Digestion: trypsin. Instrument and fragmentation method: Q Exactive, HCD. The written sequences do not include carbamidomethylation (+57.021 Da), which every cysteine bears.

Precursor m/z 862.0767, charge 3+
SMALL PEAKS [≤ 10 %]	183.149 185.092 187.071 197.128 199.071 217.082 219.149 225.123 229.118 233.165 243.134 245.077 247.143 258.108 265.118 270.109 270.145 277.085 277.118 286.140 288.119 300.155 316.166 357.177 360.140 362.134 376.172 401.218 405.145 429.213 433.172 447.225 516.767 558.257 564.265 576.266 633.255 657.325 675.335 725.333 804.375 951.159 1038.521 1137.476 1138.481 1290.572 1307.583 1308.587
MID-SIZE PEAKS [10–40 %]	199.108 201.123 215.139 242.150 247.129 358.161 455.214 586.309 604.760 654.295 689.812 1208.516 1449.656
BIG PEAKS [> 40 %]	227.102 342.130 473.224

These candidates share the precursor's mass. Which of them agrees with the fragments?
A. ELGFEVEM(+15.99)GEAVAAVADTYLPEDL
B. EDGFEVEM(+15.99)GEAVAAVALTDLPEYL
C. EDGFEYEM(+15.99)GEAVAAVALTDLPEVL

A = ELGFEVEM(+15.99)GEAVAAVADTYLPEDL. Ion types: b and y; matched: 14 for A, 1 for B and 1 for C.

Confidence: 0.99
What each peak is: 187.071 (internal-GE); 199.071 (internal-DT-H2O); 199.108 (internal-PE-CO); 215.139 (a2); 217.082 (internal-DT); 225.123 (b2-H2O); 227.102 (internal-PE); 229.118 (y2-H2O); 242.150 (internal-AVA); 243.134 (b2); 245.077 (internal-ED); 247.129 (y2); 258.108 (internal-GEA); 265.118 (internal-TY); 270.109 (internal-ADT-H2O); 277.085 (internal-EM(+15.99)); 277.118 (internal-FE); 286.140 (internal-VAD); 288.119 (internal-ADT); 300.155 (b3); 342.130 (internal-PED); 357.177 (internal-GEAV); 358.161 (y3-H2O); 376.172 (y3); 405.145 (internal-M(+15.99)GEA); 429.213 (b4-H2O); 433.172 (internal-VEM(+15.99)G); 447.225 (b4); 455.214 (y4-H2O); 473.224 (y4); 558.257 (b5-H2O); 576.266 (b5); 586.309 (y5); 657.325 (b6-H2O); 675.335 (b6); 804.375 (b7); 1137.476 (b10); 1138.481 (b10+i); 1208.516 (b11); 1307.583 (b12); 1308.587 (b12+i); 1449.656 (b14)